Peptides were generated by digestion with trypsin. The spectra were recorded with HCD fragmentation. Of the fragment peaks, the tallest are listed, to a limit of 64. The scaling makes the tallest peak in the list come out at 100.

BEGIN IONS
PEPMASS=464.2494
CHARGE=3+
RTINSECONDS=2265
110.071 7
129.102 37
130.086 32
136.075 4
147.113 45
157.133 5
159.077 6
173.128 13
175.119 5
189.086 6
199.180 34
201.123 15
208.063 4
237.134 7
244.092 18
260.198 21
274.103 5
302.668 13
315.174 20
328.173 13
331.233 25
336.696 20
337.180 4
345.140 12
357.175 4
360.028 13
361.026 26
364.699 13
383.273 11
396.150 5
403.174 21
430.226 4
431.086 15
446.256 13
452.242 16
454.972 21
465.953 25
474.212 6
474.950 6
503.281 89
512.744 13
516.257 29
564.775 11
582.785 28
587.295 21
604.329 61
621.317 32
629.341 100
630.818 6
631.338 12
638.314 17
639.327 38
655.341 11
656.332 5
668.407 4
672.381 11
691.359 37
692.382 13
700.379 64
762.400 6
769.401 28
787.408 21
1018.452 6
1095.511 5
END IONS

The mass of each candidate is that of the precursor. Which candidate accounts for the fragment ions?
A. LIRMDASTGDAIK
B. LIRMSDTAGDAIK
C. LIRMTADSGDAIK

The peptide is LIRMDASTGDAIK (A). For the b and y ions, the match counts are 16 for A, 8 for B and 8 for C.

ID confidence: confident
Marked peaks: y1-H2O+ (129.102) | y1-NH3+ (130.086) | y1+ (147.113) | AS internal (159.077) | ST internal (189.086) | a2+ (199.180) | GDA internal (244.092) | y2+ (260.198) | DAS internal (274.103) | y6++ (302.668) | b5++ (315.174) | y3+ (331.233) | y7-H2O++ (337.180) | TGDA internal (345.140) | GDAI internal (357.175) | b3+ (383.273) | RMD internal (403.174) | y4+ (446.256) | RMDA internal (474.212) | y5+ (503.281) | IRMD internal (516.257) | y11++ (582.785) | y6-NH3+ (587.295) | y6+ (604.329) | b5+ (629.341) | y12-NH3++ (630.818) | y12++ (639.327) | a6+ (672.381) | y7+ (691.359) | b6+ (700.379) | y8+ (762.400) | b7-H2O+ (769.401) | b7+ (787.408)